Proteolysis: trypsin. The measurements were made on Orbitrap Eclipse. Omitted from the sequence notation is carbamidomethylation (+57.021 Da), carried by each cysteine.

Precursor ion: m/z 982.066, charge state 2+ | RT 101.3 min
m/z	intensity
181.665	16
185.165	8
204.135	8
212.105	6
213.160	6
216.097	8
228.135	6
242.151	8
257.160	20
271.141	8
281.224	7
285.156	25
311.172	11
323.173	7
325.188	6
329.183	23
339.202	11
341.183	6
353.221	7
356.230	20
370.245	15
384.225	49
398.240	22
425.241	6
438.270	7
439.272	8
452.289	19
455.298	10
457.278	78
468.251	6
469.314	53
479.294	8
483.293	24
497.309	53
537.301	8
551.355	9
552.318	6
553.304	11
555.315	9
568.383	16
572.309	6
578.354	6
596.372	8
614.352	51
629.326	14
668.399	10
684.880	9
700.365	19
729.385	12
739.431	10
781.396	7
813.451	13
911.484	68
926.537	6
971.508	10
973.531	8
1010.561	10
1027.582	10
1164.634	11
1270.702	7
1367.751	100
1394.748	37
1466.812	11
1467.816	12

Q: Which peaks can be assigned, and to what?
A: 1367.751 -> y15; 457.278 -> y5; 497.309 -> b6; 469.314 -> a6; 384.225 -> b5; 285.156 -> int(LGGG); 356.230 -> a5; 700.365 -> y8; 568.383 -> a7; 629.326 -> y7; 813.451 -> y9; 1467.816 -> y16 13C; 1466.812 -> y16; 311.172 -> int(PGVG); 1027.582 -> y11; 1010.561 -> y11-NH3; 555.315 -> y12-NH3(2+); 479.294 -> b6-H2O; 204.135 -> y2; 596.372 -> b7; 185.165 -> a2; 242.151 -> int(LAG); 1270.702 -> y14; 228.135 -> int(LGG); 926.537 -> y10; 213.160 -> b2; 572.309 -> y6; 341.183 -> int(VPGS)

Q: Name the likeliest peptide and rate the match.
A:
1. VLGGGIVPGSVTLLAGDPGVGK (almost certain, 99%)

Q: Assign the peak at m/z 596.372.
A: m/z 596.372 represents b7, namely the first 7 residues (VLGGGIV), charge 1+.

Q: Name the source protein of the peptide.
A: DNA repair protein RadA (radA, P9WHJ9), residues 80 to 101.

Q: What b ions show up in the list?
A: b2, b5, b6 and b7.